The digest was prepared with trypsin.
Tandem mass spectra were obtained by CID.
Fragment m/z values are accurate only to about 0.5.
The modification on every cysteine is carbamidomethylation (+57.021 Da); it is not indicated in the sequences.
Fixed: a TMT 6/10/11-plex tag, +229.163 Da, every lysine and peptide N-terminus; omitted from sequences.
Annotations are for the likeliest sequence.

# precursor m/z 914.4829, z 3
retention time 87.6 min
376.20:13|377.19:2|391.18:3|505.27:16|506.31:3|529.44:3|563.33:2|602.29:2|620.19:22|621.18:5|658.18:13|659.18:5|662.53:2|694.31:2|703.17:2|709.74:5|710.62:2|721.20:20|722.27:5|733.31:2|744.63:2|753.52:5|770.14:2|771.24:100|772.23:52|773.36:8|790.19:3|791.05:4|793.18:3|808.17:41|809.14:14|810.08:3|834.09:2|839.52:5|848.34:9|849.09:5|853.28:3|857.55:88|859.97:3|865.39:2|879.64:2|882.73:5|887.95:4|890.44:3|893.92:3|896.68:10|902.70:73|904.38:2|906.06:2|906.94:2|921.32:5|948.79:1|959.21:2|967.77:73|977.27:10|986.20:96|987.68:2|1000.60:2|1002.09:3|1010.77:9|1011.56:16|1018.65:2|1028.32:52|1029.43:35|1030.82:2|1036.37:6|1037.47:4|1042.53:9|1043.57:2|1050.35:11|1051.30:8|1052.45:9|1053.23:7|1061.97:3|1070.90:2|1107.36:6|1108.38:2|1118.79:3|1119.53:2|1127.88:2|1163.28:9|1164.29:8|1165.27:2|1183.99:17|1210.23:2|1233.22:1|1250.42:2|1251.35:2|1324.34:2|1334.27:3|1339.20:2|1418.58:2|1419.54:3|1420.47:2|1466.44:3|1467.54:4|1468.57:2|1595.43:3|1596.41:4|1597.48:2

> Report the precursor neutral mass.
Taking the proton mass 1.00728 off the m/z and then multiplying by 3 gives 2740.427 Da.

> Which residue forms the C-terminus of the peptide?
It is lysine (K).

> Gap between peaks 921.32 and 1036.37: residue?
Measured gap 115.05 versus residue mass 115.03: a match to aspartate (D).

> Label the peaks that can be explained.
y1	376.20
y2	505.27
y3	620.19
y4	721.20
y5	808.17
y6	921.32
y7	1036.37
y14 2+	857.55
y16 2+	986.20
y17 2+	1042.53
b4	658.18
b5	771.24
b7	1028.32
b11	1418.58
b11 2+	709.74
b14 2+	853.28
b16 2+	967.77
b17 2+	1010.77
b20 2+	1183.99
y5-H2O	790.19
y14-H2O 2+	848.34
b18-H2O 2+	1052.45
y16-NH3 2+ or y16-H2O 2+	977.27
y1 isotope	377.19
y2 isotope	506.31
y3 isotope	621.18
b4 isotope	659.18
y4 isotope	722.27
b5 isotope	772.23
y5 isotope	809.14
b7 isotope	1029.43
y7 isotope	1037.47

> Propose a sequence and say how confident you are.
LSVEIPCPPPVSEADLSTDEK (99%)

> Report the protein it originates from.
Microtubule-associated protein 2 (Map2, P20357), residues 1175 to 1195.

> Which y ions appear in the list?
y1, y2, y3, y4, y5, y6, y7, y14, y16 and y17.